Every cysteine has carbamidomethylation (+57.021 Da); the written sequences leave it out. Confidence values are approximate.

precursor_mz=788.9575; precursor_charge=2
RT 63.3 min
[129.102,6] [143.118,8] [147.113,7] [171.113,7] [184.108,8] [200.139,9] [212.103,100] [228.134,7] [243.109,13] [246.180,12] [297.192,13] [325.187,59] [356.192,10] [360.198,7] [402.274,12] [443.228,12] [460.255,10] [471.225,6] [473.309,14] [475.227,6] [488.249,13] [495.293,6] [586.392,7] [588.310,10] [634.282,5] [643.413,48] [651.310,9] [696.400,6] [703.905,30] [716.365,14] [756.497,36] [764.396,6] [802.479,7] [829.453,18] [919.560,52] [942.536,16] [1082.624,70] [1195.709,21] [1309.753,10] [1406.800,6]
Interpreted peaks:
147.11 → y1 +K
246.18 → y2 +V
402.27 → y4 +GV
473.31 → y5 +A
586.39 → y6 +L
643.41 → y7 +G
756.50 → y8 +L
919.56 → y9 +Y
1082.62 → y10 +Y
1195.71 → y11 +I
1309.75 → y12 +N
1406.80 → y13 +P
703.91 → y13 2+
171.11 → b2 +VA
495.29 → b5 +PNI
129.10 → y1-H2O
143.12 → a2
184.11 → internal PN-CO
200.14 → internal NI-CO
212.10 → internal PN
228.13 → internal NI
325.19 → internal PNI
488.25 → internal PNIY
651.31 → internal PNIYY
764.40 → internal PNIYYL
Peptide: VAPNIYYLGLAGVVK (almost certain, 99%)
Mods: none | Formula: C76H121N17O19 | Mass error: -1.3 ppm | Intensity explained: 79% | Backbone bonds with an ion: 12 of 14 | Taxon: Homo sapiens | Neutral mass: 1575.900 Da

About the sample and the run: Derived from Homo sapiens. Dissociation method: HCD.